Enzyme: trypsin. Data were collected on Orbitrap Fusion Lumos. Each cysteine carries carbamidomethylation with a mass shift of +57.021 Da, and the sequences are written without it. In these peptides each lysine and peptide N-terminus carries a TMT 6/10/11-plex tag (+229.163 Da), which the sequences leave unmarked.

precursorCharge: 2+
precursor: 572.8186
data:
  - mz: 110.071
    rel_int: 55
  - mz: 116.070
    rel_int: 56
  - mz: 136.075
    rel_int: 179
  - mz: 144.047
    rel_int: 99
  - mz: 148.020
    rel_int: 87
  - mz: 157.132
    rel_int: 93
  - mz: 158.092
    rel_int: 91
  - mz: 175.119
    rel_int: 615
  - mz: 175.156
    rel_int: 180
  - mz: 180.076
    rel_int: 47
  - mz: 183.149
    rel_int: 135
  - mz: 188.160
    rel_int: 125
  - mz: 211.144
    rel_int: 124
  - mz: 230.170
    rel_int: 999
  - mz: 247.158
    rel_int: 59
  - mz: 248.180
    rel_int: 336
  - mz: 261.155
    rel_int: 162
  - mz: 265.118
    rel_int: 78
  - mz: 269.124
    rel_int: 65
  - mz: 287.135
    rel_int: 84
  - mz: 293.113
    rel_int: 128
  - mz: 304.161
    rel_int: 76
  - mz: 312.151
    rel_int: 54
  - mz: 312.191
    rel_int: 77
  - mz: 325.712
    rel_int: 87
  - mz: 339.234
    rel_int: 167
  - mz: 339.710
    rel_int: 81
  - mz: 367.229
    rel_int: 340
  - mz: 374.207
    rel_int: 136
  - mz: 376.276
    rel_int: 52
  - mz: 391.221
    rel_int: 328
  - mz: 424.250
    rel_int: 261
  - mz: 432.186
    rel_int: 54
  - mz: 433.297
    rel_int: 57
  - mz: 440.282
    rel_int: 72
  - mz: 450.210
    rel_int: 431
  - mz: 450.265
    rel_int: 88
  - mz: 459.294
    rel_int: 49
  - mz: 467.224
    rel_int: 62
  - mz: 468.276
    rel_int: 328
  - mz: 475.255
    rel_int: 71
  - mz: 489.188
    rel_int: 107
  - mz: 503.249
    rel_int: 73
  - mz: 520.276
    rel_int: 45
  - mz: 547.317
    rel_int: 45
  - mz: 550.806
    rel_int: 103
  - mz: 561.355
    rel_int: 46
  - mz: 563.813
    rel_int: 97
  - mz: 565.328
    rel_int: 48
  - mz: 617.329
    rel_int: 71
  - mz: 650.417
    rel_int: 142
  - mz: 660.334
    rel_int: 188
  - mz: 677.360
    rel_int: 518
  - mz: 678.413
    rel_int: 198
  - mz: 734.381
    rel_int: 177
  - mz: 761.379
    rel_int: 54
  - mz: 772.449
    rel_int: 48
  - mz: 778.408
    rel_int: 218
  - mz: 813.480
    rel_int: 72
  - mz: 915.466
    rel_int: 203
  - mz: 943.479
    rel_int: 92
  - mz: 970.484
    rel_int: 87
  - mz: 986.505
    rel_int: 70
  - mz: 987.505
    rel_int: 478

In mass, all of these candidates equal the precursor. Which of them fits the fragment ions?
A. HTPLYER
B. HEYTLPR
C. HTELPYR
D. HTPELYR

A. Looking at matched b and y ions, we get 10 for A, 3 for B, 5 for C and 6 for D.

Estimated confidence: very high, 99%
Fragment annotation:
ion	m/z
whole tag	230.170
y1	175.119
y5	677.360
b1	367.229
b2	468.276
y6	778.408
b4	678.413
y5-NH3	660.334
Imm-Y	136.075
a1	339.234
a4	650.417
internal-PLY	374.207
p-H2O^2	563.813
y1-NH3	158.092
b2-H2O	450.265
y2-NH3	287.135
b4^2	339.710
internal-TPL	312.191
y2	304.161
internal-PLYE	503.249
a2	440.282
internal-TPLY	475.255
y3	467.224
Imm-H	110.071
y6-NH3	761.379
b3	565.328
b3-H2O	547.317